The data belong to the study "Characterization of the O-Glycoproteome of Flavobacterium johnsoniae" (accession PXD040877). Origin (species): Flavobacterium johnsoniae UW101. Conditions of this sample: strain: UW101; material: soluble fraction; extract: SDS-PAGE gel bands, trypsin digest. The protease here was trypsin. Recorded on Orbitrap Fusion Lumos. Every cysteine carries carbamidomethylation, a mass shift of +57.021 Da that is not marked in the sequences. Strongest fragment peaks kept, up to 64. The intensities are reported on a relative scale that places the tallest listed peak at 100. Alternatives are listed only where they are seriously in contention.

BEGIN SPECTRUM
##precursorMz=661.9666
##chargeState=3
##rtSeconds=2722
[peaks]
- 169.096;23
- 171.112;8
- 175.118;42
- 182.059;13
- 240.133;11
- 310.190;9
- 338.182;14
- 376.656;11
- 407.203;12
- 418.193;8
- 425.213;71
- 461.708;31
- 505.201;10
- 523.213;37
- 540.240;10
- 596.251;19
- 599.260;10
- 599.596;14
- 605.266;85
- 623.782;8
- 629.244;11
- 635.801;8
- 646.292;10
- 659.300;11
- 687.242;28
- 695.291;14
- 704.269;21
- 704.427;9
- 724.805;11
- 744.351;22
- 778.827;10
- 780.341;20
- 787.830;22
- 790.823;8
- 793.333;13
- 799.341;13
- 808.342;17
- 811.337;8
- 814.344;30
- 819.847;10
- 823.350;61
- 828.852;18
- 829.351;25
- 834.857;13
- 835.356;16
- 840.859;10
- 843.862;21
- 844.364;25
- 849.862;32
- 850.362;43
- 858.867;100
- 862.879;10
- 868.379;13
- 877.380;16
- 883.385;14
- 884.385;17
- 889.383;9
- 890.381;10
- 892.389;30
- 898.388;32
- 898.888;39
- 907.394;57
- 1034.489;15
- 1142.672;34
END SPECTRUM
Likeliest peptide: no reliable match